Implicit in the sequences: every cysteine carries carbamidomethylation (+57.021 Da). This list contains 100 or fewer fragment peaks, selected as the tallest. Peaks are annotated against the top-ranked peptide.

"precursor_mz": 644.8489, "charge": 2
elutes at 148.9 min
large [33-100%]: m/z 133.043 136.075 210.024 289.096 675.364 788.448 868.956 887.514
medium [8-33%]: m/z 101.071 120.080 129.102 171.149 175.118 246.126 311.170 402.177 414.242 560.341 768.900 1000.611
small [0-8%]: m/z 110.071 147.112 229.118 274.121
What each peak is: 101.071 [a2]; 129.102 [y1-H2O]; 133.043 [immonium C(cam)]; 147.112 [y1]; 229.118 [int(ID)]; 246.126 [int(CL-CO)]; 274.121 [int(CL)]; 289.096 [b3]; 402.177 [b4]; 560.341 [y6]; 675.364 [y7]; 788.448 [y8]; 887.514 [y9]; 1000.611 [y10]
Shortlist:
* GACLVIDLGTAAK [0.99]
Mods: only the fixed ones; Molecular formula: C55H97N15O18S; Theoretical neutral mass: 1287.6857 Da; Mass error: -1.9 ppm; Intensity explained: 64%; Cleavages seen: 6 of 12; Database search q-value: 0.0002; Taxon: Pseudomonas putida

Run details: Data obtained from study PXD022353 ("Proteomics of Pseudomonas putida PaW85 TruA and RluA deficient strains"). Source species: Pseudomonas putida KT2440. Sample conditions: strain: PaW85 (KT2440 isogenic); material: whole cells; genotype: wild type; medium: M9 glucose + casamino acids; time: mid-log phase. Enzyme used for proteolysis: trypsin. The peptides were measured on LTQ Orbitrap XL.